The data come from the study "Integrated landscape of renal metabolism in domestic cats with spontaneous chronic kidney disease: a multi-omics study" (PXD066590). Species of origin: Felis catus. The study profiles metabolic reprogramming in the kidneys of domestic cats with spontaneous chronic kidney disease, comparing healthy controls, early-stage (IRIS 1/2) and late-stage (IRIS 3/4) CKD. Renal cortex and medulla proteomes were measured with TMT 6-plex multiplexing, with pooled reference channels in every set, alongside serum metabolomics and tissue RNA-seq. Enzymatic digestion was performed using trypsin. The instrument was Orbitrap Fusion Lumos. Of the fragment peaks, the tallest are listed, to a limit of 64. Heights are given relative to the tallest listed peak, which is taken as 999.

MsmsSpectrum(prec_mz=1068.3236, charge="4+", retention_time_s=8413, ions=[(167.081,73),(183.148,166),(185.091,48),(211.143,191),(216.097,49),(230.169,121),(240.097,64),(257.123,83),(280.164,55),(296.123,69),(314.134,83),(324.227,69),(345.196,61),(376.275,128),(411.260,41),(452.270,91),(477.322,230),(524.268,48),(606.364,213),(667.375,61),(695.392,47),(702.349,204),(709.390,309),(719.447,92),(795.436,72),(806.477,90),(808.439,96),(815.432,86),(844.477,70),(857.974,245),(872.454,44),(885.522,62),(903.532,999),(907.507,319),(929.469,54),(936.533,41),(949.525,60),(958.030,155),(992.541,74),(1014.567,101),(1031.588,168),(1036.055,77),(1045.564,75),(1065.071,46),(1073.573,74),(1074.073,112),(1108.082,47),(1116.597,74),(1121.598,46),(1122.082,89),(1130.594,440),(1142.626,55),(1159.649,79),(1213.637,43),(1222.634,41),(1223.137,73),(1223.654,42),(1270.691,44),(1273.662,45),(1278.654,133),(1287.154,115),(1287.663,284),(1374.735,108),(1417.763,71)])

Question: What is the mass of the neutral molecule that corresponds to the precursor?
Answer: 4269.265 Da, which is the difference m/z − 1.00728 multiplied by 4.

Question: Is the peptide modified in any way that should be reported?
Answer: Yes, it is modified: a TMT 6/10/11-plex tag on the N-terminus, a TMT 6/10/11-plex tag on K9 and a TMT 6/10/11-plex tag on K34.

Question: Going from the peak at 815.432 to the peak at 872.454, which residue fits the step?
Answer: Difference 57.022, in line with glycine (G) (residue mass 57.021).

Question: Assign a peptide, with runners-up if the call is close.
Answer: (tmt)-DLEDLGGMK(tmt)PTVVTSSGNPSEPLLSQQQPSLETK(tmt) 99%

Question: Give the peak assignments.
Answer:
m/z 167.08: int(PS-H2O)
m/z 183.15: int(PL-CO)
m/z 185.09: int(PS)
m/z 211.14: int(PL)
m/z 216.10: int(SQ)
m/z 230.17: intact tag
m/z 257.12: int(QQ)
m/z 296.12: int(PSE-H2O)
m/z 314.13: int(PSE)
m/z 324.23: int(PLL)
m/z 345.20: b1
m/z 376.28: y1
m/z 411.26: int(PLLS)
m/z 452.27: y6^2
m/z 477.32: y2
m/z 524.27: int(PSEPL)
m/z 606.36: y3
m/z 667.38: int(PLLSQQ)
m/z 702.35: b4
m/z 709.39: b9^2
m/z 719.45: y4
m/z 806.48: y5
m/z 808.44: b11^2
m/z 815.43: b5
m/z 857.97: b12^2
m/z 872.45: b6
m/z 885.52: y6-H2O
m/z 903.53: y6
m/z 907.51: b13^2
m/z 929.47: b7
m/z 949.53: b14-NH3^2
m/z 958.03: b14^2
m/z 992.54: b15-H2O^2
m/z 1014.57: y7-NH3
m/z 1031.59: y7
m/z 1036.06: b16-H2O^2
m/z 1073.57: b17^2
m/z 1074.07: b17^2 iso1
m/z 1121.60: b18-H2O^2
m/z 1122.08: b18-NH3^2
m/z 1130.59: b18^2
m/z 1142.63: y8-NH3
m/z 1159.65: y8
m/z 1213.64: b20-H2O^2
m/z 1222.63: b20^2
m/z 1223.14: b20^2 iso1
m/z 1287.15: b21^2
m/z 1287.66: b21^2 iso1
m/z 1374.74: y10
m/z 1417.76: b9

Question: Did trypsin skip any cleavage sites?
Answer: No missed cleavages.

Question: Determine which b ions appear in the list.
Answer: b1, b4, b5, b6, b7, b9, b11, b12, b13, b14, b17, b18, b20 and b21.

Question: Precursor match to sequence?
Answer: -0.1 ppm, based on a calculated m/z of 1068.3237.

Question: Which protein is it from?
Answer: Anion exchange protein (SLC4A1, A0ABI7ZBZ1), residues 202 to 235.